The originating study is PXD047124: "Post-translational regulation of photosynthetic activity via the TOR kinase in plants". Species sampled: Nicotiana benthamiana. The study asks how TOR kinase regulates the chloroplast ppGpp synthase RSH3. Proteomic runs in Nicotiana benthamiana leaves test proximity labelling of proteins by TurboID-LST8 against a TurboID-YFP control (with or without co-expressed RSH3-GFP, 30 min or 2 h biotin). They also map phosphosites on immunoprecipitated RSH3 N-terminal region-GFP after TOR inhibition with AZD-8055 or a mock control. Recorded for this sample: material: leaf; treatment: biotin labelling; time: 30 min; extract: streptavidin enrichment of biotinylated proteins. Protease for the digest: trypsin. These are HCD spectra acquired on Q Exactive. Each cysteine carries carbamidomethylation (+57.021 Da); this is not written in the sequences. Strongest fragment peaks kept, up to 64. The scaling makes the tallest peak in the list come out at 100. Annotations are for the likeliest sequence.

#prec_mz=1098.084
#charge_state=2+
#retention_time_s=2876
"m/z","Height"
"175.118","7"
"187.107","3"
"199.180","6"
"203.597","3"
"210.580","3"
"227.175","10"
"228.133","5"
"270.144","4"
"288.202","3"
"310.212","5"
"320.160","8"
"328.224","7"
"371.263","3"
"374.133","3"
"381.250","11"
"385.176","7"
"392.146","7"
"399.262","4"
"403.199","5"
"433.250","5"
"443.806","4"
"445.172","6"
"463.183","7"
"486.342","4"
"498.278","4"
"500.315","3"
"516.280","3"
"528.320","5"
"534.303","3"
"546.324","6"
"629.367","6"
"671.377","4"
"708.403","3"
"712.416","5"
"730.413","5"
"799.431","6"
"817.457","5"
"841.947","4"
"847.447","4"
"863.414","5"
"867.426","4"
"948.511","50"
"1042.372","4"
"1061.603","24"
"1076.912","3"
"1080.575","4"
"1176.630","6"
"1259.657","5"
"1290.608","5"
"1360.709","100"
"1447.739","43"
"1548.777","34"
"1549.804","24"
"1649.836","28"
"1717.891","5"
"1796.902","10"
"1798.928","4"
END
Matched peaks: y1 at 175.118; y2 at 288.202; y4 at 486.342; y8 at 948.511; y9 at 1061.603; y10 at 1176.630; y12 at 1360.709; y13 at 1447.739; y14 at 1548.777; y15 at 1649.836; y16 at 1796.902; b2 at 227.175; b3 at 328.224; b4 at 399.262; b5 at 546.324; y6-NH3 at 671.377; b3-H2O at 310.212; b4-H2O at 381.250; b5-H2O at 528.320; b6-H2O at 629.367; b7-H2O at 730.413; b8-H2O at 817.457; a2 at 199.180; a4 at 371.263; internal TAF at 320.160; internal PYSD at 463.183
Best match: LLTAFTTSPSDIPYSDVVLR
Estimated confidence: 0.99
Mods: none; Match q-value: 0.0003; Neutral mass: 2194.153 Da